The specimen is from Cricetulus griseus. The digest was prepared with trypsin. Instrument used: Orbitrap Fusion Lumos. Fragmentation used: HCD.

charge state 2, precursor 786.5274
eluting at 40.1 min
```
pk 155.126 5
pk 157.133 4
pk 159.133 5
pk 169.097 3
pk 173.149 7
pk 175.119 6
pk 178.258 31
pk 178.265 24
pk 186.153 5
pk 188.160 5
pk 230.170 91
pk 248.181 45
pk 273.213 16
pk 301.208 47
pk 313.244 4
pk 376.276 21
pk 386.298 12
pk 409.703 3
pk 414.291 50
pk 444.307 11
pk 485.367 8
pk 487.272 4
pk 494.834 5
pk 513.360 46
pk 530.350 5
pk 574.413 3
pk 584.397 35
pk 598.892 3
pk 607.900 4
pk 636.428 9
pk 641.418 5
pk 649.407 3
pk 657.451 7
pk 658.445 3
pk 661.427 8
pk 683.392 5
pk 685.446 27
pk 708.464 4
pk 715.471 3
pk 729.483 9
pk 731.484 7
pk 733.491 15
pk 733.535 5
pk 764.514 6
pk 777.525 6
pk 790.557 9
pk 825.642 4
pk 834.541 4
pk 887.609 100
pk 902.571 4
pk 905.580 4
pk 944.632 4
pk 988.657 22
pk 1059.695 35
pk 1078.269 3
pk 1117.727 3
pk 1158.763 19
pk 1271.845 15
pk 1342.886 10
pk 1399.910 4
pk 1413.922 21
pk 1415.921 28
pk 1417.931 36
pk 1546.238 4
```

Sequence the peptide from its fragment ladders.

Precursor neutral mass is 1571.040 Da (m/z 786.5274, charge state 2+).

From a start of water plus a proton (19.018), the y ions read from the C-terminal end:
y1 376.276: +357.258 = K(+229.16)
y2 733.535: +357.259 = K(+229.16)
y3 790.557: +57.022 = G
y4 887.609: +97.052 = P
y5 988.657: +101.048 = T
y6 1059.695: +71.038 = A
y7 1158.763: +99.068 = V
y8 1271.845: +113.082 = L/I
Interval from the last y ion to the full peptide (MH+): 300.20 = A with the terminal +229.16

From the N-terminus, the b series, with one proton (1.007) as its origin:
b1 301.208: +300.201 = A with the terminal +229.16
b2 414.291: +113.083 = L/I
b3 513.360: +99.069 = V
b4 584.397: +71.037 = A
b5 685.446: +101.049 = T

The spectrum matches (+229.16)-ALVATPGK(+229.16)K(+229.16), whose calculated mass is 1571.038 Da. The masses do not tell L from I, so that choice is not read from the ladders.

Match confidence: 0.99
Labelled peaks: {"230.170": "whole tag", "273.213": "a1", "301.208": "b1", "376.276": "y1", "386.298": "a2", "414.291": "b2", "444.307": "y4++", "485.367": "a3", "494.834": "y5++", "513.360": "b3", "530.350": "y6++", "584.397": "b4", "598.892": "b8++", "636.428": "y8++", "657.451": "a5", "685.446": "b5", "733.535": "y2", "777.525": "precursor-H2O++", "790.557": "y3", "887.609": "y4", "988.657": "y5", "1059.695": "y6", "1158.763": "y7", "1271.845": "y8"}